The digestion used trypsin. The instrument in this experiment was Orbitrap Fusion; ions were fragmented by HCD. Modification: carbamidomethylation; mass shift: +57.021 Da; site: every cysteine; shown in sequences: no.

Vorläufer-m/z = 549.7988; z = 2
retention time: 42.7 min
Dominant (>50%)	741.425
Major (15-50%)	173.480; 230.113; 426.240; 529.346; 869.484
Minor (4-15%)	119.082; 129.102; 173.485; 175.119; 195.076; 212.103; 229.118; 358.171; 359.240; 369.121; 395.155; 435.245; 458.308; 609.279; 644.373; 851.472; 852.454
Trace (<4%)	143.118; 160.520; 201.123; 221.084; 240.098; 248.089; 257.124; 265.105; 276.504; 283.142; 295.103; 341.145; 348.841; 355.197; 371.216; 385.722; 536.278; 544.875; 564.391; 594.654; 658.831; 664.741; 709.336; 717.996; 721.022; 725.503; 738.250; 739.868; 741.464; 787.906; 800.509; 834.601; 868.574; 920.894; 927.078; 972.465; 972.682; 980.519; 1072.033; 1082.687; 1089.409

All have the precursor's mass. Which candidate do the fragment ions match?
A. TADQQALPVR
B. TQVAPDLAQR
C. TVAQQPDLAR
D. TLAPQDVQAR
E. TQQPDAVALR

Answer: E
Matched b and y fragment ions: 1 for A, 4 for B, 3 for C, 1 for D and 11 for E.

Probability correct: 99%
Fragment ions:
- y1, 175.119
- y3, 359.240
- y4, 458.308
- y5, 529.346
- y6, 644.373
- y7, 741.425
- y7++, 371.216
- y8, 869.484
- y8++, 435.245
- b2, 230.113
- b3, 358.171
- y8-H2O, 851.472
- y8-NH3, 852.454
- y8-H2O++, 426.240
- y9-NH3, 980.519
- b2-H2O, 212.103
- b3-NH3, 341.145
- QQ internal, 257.124